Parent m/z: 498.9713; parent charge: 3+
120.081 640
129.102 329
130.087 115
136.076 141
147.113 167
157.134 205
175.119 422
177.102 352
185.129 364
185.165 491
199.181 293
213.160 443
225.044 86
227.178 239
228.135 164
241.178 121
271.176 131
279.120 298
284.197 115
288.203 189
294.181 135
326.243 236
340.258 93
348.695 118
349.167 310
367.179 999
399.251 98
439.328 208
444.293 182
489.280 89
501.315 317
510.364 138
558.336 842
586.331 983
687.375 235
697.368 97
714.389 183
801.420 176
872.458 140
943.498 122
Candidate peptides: {"IVIILAANEGGGVLR": 0.99}
Modifications: none; Precursor error: -0.6 ppm; Share of listed intensity explained: 38%; Organism: Saccharomyces cerevisiae; Neutral mass: 1493.892 Da
What each peak is: y6 558.336 | a2 185.165 | b2 213.160 | y1 175.119 | y5 501.315 | b3 326.243 | y7 687.375 | b4 439.328 | y2 288.203 | y4 444.293 | y8 801.420 | y9 872.458 | y2-NH3 271.176 | y10 943.498 | int. IIL 340.258

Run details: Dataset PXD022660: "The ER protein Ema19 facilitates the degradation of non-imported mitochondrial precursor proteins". The study covers Chlamydomonas reinhardtii and Saccharomyces cerevisiae. Experimental condition: material: cell lysate; medium: full medium with 2% glucose; extract: GFP-Trap co-immunoprecipitation, on-bead tryptic digest. The peptides come from proteins digested with trypsin. Tandem mass spectra were obtained on Q Exactive HF. These are deconvoluted peaks, so an ion of higher charge, the precursor included, can appear at its 1+ m/z.